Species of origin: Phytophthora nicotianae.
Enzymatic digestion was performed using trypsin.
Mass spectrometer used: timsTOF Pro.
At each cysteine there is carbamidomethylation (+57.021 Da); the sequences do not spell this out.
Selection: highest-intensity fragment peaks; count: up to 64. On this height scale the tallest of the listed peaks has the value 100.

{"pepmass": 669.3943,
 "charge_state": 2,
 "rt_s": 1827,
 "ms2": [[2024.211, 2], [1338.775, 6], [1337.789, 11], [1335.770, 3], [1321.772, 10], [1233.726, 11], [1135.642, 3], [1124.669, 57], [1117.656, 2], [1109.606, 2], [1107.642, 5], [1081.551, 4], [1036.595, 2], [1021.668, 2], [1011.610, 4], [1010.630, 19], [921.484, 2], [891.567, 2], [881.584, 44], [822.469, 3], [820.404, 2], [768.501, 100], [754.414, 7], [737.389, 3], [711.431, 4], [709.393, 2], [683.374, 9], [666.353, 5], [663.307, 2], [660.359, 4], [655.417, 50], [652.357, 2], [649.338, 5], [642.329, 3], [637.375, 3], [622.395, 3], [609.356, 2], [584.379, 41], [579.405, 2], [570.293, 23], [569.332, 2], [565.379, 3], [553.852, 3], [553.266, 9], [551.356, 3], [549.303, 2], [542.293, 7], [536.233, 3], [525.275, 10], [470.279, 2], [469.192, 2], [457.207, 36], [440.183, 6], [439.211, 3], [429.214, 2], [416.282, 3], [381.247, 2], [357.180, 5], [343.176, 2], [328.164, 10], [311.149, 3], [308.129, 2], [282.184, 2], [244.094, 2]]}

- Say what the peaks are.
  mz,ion
244.094,internal-NE
282.184,internal-IAP
328.164,b3
357.180,internal-NEI
429.214,a4
440.183,b4-NH3
457.207,b4
542.293,a5
553.266,b5-NH3
570.293,b5
584.379,y6
655.417,y7
666.353,b6-NH3
683.374,b6
737.389,b7-NH3
754.414,b7
768.501,y8
881.584,y9
1010.630,y10
1107.642,y11-NH3
1124.669,y11
1337.789,p

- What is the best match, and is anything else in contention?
  NVNEIIAPALVGK
Conf.: 0.99

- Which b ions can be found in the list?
  b3, b4, b5, b6 and b7.

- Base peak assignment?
  The ion at m/z 768.501 is y8, corresponding to the last 8 residues (IAPALVGK), charge 1+.

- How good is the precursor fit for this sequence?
  Computed m/z 669.3930, giving +1.9 ppm error.

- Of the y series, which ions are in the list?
  y6, y7, y8, y9, y10 and y11.